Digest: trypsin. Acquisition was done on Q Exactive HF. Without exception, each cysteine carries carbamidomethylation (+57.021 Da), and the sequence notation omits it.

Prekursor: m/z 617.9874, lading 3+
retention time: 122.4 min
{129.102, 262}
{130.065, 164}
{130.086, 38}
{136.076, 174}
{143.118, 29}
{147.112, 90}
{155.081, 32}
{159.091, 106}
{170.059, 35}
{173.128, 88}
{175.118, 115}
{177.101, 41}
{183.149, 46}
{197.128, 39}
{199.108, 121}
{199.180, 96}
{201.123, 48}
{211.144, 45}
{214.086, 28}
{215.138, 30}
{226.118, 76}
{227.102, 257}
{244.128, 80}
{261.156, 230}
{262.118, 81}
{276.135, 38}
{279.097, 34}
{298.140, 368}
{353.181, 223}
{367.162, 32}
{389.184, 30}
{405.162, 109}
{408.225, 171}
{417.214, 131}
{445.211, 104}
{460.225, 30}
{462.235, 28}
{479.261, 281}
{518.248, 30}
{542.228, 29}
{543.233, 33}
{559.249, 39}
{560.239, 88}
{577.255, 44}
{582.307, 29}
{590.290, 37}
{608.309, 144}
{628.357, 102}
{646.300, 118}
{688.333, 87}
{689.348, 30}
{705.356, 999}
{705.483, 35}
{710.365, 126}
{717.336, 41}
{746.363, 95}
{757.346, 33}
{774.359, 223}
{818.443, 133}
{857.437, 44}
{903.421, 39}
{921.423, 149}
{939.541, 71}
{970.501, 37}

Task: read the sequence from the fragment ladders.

Neutral precursor mass: 1850.940 Da, from m/z 617.9874 at charge 3+.

y series read C-terminus first; origin at water plus a proton (19.018):
y1 147.112: +128.094 = K
y2 261.156: +114.044 = N
y3 408.225: +147.069 = F
y4 479.261: +71.036 = A
y5 608.309: +129.048 = E
y6 705.356: +97.047 = P
y7 818.443: +113.087 = L/I
From the last y ion up to MH+: 1033.50 = an unread stretch

Reading from the N-terminal end, the b series starts at a proton (1.007):
b ion 405.162: +404.155 = an unread stretch
b ion 518.248: +113.086 = L/I
b ion 646.300: +128.052 = maybe Q, or A + G; order not shown
b ion 717.336: +71.036 = A
b ion 774.359: +57.023 = G
b ion 921.423: +147.064 = F

b 921.423 plus y 818.443 differs from the neutral mass plus two protons by 113.09 = L/I

The steps fix <404.155>L<128.052>AGFLLPEAFNK, where a mass stands for residues that they leave open. Leu and Ile weigh the same, so both are written L.

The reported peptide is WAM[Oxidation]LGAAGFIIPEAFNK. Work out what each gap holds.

The gap of 404.155 is WAM[Oxidation], calculated 404.152.
The gap of 128.052 is GA, calculated 128.059.
Its calculated mass is 1850.939 Da, and the precursor gives 1850.940.

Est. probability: 99%
Fragment assignments: 705.356: y6, 298.140: int(PEA), 479.261: y4, 129.102: y1-H2O, 227.102: int(PE), 261.156: y2, 774.359: b8, 353.181: y6++, 408.225: y3, 921.423: b9, 608.309: y5, 818.443: y7, 710.365: b8-CH4SO, 199.108: int(PE-CO), 646.300: b6, 405.162: b3, 159.091: W immonium, 445.211: int(PEAF), 746.363: a8, 147.112: y1, 688.333: y6-NH3, 262.118: int(FN), 244.128: y2-NH3, 183.149: int(IP-CO), 211.144: int(IP), 717.336: b7, 903.421: b9-H2O, 559.249: int(PEAFN), 130.086: y1-NH3, 276.135: int(AGF), 590.290: y5-H2O, 389.184: int(AM[Oxidation]LG), 689.348: a7, 518.248: b4, 462.235: y4-NH3